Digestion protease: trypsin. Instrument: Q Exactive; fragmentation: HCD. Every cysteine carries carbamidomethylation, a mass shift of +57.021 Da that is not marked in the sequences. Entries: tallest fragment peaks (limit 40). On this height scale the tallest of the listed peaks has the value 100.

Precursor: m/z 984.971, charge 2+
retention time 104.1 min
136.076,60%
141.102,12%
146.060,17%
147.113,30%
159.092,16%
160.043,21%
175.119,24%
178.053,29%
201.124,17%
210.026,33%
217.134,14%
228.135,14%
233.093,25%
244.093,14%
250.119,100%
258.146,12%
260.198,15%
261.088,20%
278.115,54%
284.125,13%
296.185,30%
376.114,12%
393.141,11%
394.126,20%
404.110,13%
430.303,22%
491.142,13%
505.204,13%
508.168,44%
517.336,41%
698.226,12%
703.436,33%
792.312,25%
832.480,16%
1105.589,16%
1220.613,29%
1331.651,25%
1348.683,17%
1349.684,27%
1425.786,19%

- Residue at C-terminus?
  K = lysine.

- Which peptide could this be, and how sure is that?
  NYDDIQDSWQ[Deamidated]SVTGIVK
Confidence: very strong

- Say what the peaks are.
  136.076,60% [immonium Y]
141.102,12% [n/a]
146.060,17% [n/a]
147.113,30% [y1]
159.092,16% [immonium W]
160.043,21% [n/a]
175.119,24% [n/a]
178.053,29% [n/a]
201.124,17% [int VT]
210.026,33% [n/a]
217.134,14% [n/a]
228.135,14% [n/a]
233.093,25% [n/a]
244.093,14% [int QD]
250.119,100% [a2]
258.146,12% [int VTG]
260.198,15% [n/a]
261.088,20% [b2-NH3]
278.115,54% [b2]
284.125,13% [n/a]
296.185,30% [n/a]
376.114,12% [b3-NH3]
393.141,11% [b3]
394.126,20% [int YDD]
404.110,13% [n/a]
430.303,22% [n/a]
491.142,13% [b4-NH3]
505.204,13% [n/a]
508.168,44% [b4]
517.336,41% [y5]
698.226,12% [n/a]
703.436,33% [y7]
792.312,25% [n/a]
832.480,16% [y8]
1105.589,16% [y10]
1220.613,29% [y11]
1331.651,25% [y12-NH3]
1348.683,17% [y12]
1349.684,27% [y12 iso1]
1425.786,19% [n/a]

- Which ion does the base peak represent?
  Identity of m/z 250.119: a2 - the first 2 residues (NY), charge 1+, minus CO.